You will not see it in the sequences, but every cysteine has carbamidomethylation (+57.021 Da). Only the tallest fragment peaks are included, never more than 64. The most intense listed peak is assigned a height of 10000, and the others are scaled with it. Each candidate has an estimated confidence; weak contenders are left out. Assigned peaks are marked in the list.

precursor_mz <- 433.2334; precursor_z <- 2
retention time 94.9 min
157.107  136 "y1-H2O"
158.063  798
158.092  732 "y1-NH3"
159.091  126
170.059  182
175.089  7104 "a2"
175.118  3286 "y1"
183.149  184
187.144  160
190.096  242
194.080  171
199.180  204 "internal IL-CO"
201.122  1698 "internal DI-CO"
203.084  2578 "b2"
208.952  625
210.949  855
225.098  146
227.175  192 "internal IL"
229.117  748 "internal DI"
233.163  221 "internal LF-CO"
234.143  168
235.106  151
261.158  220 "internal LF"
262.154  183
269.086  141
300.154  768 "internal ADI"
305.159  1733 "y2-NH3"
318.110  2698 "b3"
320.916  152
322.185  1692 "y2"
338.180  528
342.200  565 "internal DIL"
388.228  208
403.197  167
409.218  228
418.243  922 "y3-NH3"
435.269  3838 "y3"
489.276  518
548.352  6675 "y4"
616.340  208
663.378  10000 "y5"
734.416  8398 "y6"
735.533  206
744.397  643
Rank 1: MADILFR 0.99
Molecular formula: C39H64N10O10S; Explained intensity: 89%; Bond coverage: 6 of 6

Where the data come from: Digestion was done with trypsin. Instrument used: Q Exactive.